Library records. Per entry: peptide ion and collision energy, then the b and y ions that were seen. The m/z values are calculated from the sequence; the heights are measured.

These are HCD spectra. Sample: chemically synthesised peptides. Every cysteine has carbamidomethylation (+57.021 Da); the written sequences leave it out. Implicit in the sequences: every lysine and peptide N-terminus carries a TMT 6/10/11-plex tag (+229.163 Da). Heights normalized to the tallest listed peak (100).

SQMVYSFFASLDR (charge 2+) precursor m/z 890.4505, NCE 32
175.119;100 [y1+],
290.146;4 [y2+],
317.202;27 [b1+],
403.230;5 [y3+],
445.261;29 [b2+],
490.262;6 [y4+],
561.299;8 [y5+],
576.301;33 [b3+],
675.370;39 [b4+],
708.367;5 [y6+],
855.436;7 [y7+],
925.465;12 [b6+],
942.468;15 [y8+],
1072.533;9 [b7+],
1105.531;21 [y9+],
1204.600;11 [y10+],
1219.602;7 [b8+],
1290.639;6 [b9+],
1335.640;5 [y11+],
1463.699;5 [y12+],
1605.782;6 [b12+]

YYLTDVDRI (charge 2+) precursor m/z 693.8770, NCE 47
132.102;4 [y1+],
288.203;77 [y2+],
393.234;100 [b1+],
403.230;6 [y3+],
502.298;38 [y4+],
556.297;91 [b2+],
617.325;4 [y5+],
669.381;30 [b3+],
718.373;12 [y6+],
770.429;10 [b4+],
831.457;5 [y7+],
885.456;49 [b5+],
994.520;4 [y8+],
1099.551;8 [b7+]

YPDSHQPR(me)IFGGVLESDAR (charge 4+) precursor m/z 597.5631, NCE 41
175.119;18 [y1+],
246.156;100 [y2+],
361.183;5 [y3+],
393.234;35 [b1+],
408.882;1 [b8+++],
415.206;3 [b5++],
423.719;5 [y8++],
448.215;17 [y4+],
479.235;4 [b6++],
490.286;1 [b2+],
533.614;1 [b12+++],
577.258;22 [y5+],
605.313;35 [b3+],
647.346;1 [b15+++],
690.342;13 [y6+],
692.345;16 [b4+],
715.891;6 [y13++],
771.407;5 [b11++],
779.920;2 [y14++],
799.917;8 [b12++],
829.404;3 [b5+],
846.432;1 [y8+],
849.452;2 [b13++],
903.453;2 [y9+],
957.463;2 [b6+],
1050.521;2 [y10+],
1163.605;1 [y11+]